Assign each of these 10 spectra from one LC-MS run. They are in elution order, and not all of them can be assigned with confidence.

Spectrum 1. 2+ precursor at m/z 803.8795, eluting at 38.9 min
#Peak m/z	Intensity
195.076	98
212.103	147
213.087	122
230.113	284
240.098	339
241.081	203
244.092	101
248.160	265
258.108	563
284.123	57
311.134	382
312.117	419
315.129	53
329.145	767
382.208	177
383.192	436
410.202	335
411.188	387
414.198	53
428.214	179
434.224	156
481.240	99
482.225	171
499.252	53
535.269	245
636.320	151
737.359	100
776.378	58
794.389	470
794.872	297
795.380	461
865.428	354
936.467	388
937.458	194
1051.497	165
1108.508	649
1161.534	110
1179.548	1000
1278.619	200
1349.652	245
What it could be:
1. QEAVAGDAAGTTTGETK (confidence 0.99)
Fragment ions:
  230.113 a2
  240.098 b2-H2O
  241.081 b2-NH3
  244.092 internal-AGD
  248.160 y2
  258.108 b2
  311.134 b3-H2O
  312.117 b3-NH3
  315.129 internal-AGDA
  329.145 b3
  410.202 b4-H2O
  411.188 b4-NH3
  428.214 b4
  434.224 y4
  481.240 b5-H2O
  482.225 b5-NH3
  499.252 b5
  535.269 y5
  636.320 y6
  776.378 y8-H2O
  794.389 y8
  794.872 prec-H2O++
  795.380 prec-H2O++ isotope
  865.428 y9
  936.467 y10
  1051.497 y11
  1108.508 y12
  1161.534 y13-H2O
  1179.548 y13
  1278.619 y14
  1349.652 y15

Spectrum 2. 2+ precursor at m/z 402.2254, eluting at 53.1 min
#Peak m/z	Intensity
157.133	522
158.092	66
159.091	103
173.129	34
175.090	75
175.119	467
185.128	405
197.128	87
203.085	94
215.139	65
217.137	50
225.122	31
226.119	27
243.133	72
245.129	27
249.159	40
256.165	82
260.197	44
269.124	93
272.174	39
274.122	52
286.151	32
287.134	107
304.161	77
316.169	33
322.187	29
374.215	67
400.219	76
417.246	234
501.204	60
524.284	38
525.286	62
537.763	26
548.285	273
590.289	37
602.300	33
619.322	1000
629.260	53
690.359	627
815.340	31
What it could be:
1. LAAMIER (confidence 0.99)
Fragment ions:
  157.133 a2
  158.092 y1-NH3
  175.090 internal-AM-CO
  175.119 y1
  185.128 b2
  203.085 internal-AM
  215.139 internal-IE-CO
  217.137 internal-MI-CO
  225.122 internal-IE-H2O
  243.133 internal-IE
  245.129 internal-MI
  256.165 b3
  274.122 internal-AAM
  286.151 y2-H2O
  287.134 y2-NH3
  304.161 y2
  316.169 internal-AMI
  400.219 y3-NH3
  417.246 y3
  548.285 y4
  602.300 y5-NH3
  619.322 y5
  690.359 y6

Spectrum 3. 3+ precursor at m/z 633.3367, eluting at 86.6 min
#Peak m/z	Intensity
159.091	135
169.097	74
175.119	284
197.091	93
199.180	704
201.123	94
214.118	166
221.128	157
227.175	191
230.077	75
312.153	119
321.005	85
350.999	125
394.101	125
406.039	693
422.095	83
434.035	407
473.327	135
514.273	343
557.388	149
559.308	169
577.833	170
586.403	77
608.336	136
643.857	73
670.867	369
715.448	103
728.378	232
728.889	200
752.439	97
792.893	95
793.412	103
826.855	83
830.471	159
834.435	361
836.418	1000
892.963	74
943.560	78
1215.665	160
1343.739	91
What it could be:
1. LISEDGESGQIPDLIRR (confidence 0.99)
Fragment ions:
  175.119 y1
  199.180 a2
  201.123 internal-IS
  227.175 b2
  557.388 y4
  577.833 y10++
  670.867 y12++
  728.378 y13++
  752.439 y6-NH3
  836.418 y15++
  892.963 y16++
Likely co-fragmented peptide: VNNDLGAGGGTLDEIGRLK/3 at m/z 633.67, with b2 214.118, y5 586.403, y6 715.448, y7 830.471, y8 943.560, y12 1215.665

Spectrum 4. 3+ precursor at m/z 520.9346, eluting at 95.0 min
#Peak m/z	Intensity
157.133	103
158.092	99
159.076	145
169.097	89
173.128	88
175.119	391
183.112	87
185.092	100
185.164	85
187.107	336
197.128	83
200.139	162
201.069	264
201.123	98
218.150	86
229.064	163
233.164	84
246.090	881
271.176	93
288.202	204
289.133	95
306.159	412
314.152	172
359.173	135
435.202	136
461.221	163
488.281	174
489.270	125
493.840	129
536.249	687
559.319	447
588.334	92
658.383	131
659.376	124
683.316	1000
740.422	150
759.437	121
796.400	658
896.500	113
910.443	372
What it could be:
1. SAANEDLTTVAAELR (confidence 0.99)
Fragment ions:
  158.092 y1-NH3
  159.076 b2
  175.119 y1
  271.176 y2-NH3
  288.202 y2
  488.281 y4
  559.319 y5
  658.383 y6
  759.437 y7
Likely co-fragmented peptide: MNLFTEMR/2 at m/z 521.25, with b2 246.090, y2 306.159, b3 359.173, y3 435.202, y4 536.249, y5 683.316, y6 796.400, y7 910.443

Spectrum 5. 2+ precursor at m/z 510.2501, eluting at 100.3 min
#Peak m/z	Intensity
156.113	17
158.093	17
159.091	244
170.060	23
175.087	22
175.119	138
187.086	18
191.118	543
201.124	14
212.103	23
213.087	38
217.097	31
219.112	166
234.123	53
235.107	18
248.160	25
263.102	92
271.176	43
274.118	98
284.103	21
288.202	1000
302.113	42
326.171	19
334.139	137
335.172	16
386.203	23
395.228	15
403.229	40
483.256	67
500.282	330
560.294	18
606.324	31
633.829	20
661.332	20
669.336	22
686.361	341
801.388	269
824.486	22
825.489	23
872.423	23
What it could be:
1. AFDWPDIR (confidence 0.99)
Fragment ions:
  158.093 y1-NH3
  159.091 imm. W
  175.119 y1
  191.118 a2
  213.087 internal-PD
  219.112 b2
  235.107 internal-FD-CO
  263.102 internal-FD
  271.176 y2-NH3
  274.118 internal-DW-CO
  288.202 y2
  302.113 internal-DW
  326.171 internal-PDI
  334.139 b3
  335.172 y5-NH3++
  386.203 y3-NH3
  403.229 y3
  483.256 y4-NH3
  500.282 y4
  669.336 y5-NH3
  686.361 y5
  801.388 y6

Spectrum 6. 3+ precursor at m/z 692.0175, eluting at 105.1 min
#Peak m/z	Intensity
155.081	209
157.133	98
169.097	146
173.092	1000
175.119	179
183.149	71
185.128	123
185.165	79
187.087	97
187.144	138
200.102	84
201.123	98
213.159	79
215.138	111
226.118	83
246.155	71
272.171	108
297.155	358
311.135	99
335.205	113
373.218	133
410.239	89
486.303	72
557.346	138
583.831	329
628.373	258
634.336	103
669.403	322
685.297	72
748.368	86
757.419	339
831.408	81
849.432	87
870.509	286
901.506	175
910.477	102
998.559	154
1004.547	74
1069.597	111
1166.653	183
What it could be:
1. GPLC[+57.0215]AADLAALPLHSAQNTPG (confidence 0.60)
Fragment ions:
  155.081 b2
  173.092 y2
  685.297 b7
Likely co-fragmented peptide: LTPAQLEAAITPR/2 at m/z 690.89, with y1 175.119, b2 215.138, y2 272.171, y3 373.218, y4 486.303, y6 628.373, y7 757.419, y8 870.509, y9 998.559, y10 1069.597, y11 1166.653

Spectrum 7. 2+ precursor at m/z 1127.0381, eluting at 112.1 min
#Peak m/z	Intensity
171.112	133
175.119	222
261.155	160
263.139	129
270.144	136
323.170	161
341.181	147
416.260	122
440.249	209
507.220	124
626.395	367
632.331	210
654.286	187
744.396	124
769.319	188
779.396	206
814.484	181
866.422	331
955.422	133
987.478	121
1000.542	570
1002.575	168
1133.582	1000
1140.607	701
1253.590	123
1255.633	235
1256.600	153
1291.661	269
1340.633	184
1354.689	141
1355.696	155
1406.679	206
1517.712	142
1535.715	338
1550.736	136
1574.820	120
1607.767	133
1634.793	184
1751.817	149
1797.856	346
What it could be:
1. ISSDVGSGPLSLNASVDFMDNK (confidence 0.90)
Fragment ions:
  261.155 y2
  270.144 b3-H2O
  507.220 y4
  654.286 y5
  769.319 y6
  955.422 y8
  1253.590 y11
  1340.633 y12
  1550.736 y14
  1607.767 y15
  1751.817 y17

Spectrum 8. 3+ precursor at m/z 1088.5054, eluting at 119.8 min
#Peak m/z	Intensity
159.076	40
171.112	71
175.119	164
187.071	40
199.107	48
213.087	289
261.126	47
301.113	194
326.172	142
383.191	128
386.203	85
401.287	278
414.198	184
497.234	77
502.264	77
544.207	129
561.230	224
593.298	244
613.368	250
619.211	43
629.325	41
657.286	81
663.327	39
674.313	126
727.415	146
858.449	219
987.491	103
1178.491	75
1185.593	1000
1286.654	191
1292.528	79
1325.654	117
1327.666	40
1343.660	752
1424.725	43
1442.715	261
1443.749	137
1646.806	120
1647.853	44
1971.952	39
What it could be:
1. DANLM[+15.9949]IC[+57.0215]DQTNPDLGFVGTPTEMNPDLLR (confidence 0.99)
Fragment ions:
  159.076 a2
  171.112 internal-LG
  175.119 y1
  187.071 b2
  199.107 internal-TP
  213.087 internal-PD
  261.126 internal-LM[+15.9949]
  301.113 b3
  326.172 internal-PDL
  383.191 internal-PDLG
  386.203 a4
  401.287 y3
  414.198 b4
  497.234 b5-CH4SO
  544.207 b5-NH3
  561.230 b5
  593.298 y10++
  613.368 y5
  629.325 internal-PDLGFV
  657.286 b6-NH3
  663.327 y12-H2O++
  674.313 b6
  727.415 y6
  858.449 y7
  987.491 y8
  1178.491 b10
  1185.593 y10
  1286.654 y11
  1292.528 b11
  1325.654 y12-H2O
  1343.660 y12
  1424.725 y13-H2O
  1442.715 y13
  1646.806 y15
  1971.952 y18

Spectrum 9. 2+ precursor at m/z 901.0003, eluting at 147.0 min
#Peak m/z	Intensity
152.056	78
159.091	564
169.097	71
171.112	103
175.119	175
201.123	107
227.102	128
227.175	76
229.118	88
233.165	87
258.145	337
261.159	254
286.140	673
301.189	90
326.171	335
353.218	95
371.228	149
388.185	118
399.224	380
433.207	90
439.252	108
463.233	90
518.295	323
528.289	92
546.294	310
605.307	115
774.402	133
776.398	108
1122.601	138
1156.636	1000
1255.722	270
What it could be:
1. DGILFVPEVLLAANAMK (confidence 0.90)
Fragment ions:
  171.112 internal-GI
  201.123 internal-EV-CO
  227.102 internal-PE
  227.175 internal-IL
  229.118 internal-EV
  233.165 internal-LF-CO
  258.145 a3
  261.159 internal-LF
  286.140 b3
  326.171 internal-VPE
  371.228 a4
  399.224 b4
  439.252 internal-PEVL
  463.233 y4
  518.295 a5
  546.294 b5
  605.307 y6
  1156.636 y11

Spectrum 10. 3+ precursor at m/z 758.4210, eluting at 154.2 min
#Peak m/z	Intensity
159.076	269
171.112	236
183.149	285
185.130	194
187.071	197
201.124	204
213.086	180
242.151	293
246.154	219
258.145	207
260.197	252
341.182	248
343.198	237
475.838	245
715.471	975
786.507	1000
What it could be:
1. TGVTIQTAALDAMDVAATVALIK (confidence 0.60)
Fragment ions:
  159.076 b2
  171.112 internal-VA
  185.130 internal-AL
  187.071 internal-DA
  201.124 internal-VT
  242.151 internal-IQ
  258.145 b3
  260.197 y2
  341.182 b4-H2O
  343.198 internal-TIQ
  715.471 y7
  786.507 y8

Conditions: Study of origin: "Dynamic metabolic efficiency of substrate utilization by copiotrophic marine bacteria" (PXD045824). Species in the dataset: Alteromonas macleodii and Ruegeria pomeroyi DSS-3. Conditions of this sample: strain: DSS-3; material: cells; medium: acetate. The protein sample was treated with trypsin for digestion. The data come from Orbitrap Fusion.